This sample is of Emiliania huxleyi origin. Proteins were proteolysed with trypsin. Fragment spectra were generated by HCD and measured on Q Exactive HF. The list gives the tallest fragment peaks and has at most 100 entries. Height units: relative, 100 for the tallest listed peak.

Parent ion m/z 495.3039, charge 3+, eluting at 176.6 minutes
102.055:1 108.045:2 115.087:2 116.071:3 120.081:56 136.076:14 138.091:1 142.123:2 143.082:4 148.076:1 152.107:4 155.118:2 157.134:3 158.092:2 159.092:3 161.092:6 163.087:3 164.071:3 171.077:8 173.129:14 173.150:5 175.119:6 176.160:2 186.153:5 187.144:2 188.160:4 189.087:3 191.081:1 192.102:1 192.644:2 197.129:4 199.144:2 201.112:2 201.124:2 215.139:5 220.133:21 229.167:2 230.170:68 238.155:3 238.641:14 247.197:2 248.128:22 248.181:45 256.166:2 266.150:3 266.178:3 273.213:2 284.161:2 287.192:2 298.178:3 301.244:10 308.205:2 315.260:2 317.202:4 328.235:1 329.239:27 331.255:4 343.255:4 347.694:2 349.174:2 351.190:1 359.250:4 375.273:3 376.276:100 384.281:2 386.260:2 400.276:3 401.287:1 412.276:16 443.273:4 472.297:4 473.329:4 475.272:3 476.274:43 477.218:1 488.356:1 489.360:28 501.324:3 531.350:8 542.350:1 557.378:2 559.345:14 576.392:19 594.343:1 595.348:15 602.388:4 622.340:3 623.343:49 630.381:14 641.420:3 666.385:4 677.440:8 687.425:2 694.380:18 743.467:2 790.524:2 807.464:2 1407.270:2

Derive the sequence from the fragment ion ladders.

At charge 3+, a precursor m/z of 495.3039 gives a neutral mass of 1482.890 Da.

y series (read from the C-terminus; start 19.018, water plus a proton):
y1 376.276: +357.258 = K(+229.16)
y2 489.360: +113.084 = L/I
y3 576.392: +87.032 = S
y4 677.440: +101.048 = T
y5 790.524: +113.084 = L/I
Spacing between the final y ion and MH+: 693.37 = an open gap

b ions: N-terminus first, starting mass one proton (1.007):
b1 329.239: +328.232 = V with the terminal +229.16
b2 476.274: +147.035 = M(+15.99)
b3 623.343: +147.069 = F
b4 694.380: +71.037 = A
b5 807.464: +113.084 = L/I

Peptide: [+229.1629]-VM[+15.9949]FALTSIK[+229.1629] | calculated mass: 1482.889 Da. Note that the steps do not separate L from I.

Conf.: confident
Annotated peaks:
ion	m/z
immonium F	120.081
int TS-CO	161.092
int TS-H2O	171.077
int SI-CO	173.129
int LT-CO	187.144
int TS	189.087
int LT-H2O	197.129
int SI	201.124
int LT	215.139
whole tag	230.170
a1+	301.244
b1+	329.239
y1-NH3+	359.250
y1+	376.276
b2-CH4SO+	412.276
b2+	476.274
y2+	489.360
b3-CH4SO+	559.345
y3+	576.392
a3+	595.348
b3+	623.343
b4-CH4SO+	630.381
a4+	666.385
y4+	677.440
b4+	694.380
b5-CH4SO+	743.467
y5+	790.524
b5+	807.464